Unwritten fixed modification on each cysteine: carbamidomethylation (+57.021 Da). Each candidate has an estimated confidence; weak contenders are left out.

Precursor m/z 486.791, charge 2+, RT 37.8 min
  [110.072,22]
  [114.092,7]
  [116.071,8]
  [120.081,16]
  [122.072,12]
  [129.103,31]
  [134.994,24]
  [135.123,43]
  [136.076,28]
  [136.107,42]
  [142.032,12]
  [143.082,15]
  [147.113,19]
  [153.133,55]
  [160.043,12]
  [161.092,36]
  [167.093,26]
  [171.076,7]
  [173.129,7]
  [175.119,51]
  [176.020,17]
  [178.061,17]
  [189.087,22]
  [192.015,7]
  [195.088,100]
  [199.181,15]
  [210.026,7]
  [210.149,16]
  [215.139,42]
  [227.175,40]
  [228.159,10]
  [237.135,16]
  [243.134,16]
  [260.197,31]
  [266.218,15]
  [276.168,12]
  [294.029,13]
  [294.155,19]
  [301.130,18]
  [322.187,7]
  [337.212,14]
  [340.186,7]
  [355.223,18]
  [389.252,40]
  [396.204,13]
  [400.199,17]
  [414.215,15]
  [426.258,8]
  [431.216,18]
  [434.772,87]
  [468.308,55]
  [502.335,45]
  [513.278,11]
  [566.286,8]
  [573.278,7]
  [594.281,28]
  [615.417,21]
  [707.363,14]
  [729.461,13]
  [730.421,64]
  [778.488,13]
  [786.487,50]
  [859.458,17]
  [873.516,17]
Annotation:
imm H	110.07
y1-H2O	135.12
imm Y	136.08
y1-NH3	136.11
y1	153.13
a2	167.09
b2	195.09
y2	266.22
b3	294.16
internal VHY	400.20
internal HYL	414.22
b4	431.22
a5	566.29
b5	594.28
b6	707.36
y6	778.49
Candidate: GHVHYLIK[Label:13C(6)] (confidence 99%)
Monoisotopic mass: 971.5648 Da | Matched intensity: 31% | Cleavages seen: 6 of 7 | From protein: Chromodomain-helicase-DNA-binding protein 4 (Chd4, Q6PDQ2) | Species: Mus musculus | Observed mass: 971.567 Da

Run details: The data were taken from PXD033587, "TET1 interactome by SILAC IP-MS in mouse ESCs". Species: Mus musculus. The sample: material: embryonic stem cells; silac mix: Tet1 FLAG IP (light) vs empty vector IP (heavy). Protein cleavage by trypsin. Measured on LTQ Orbitrap Velos (HCD).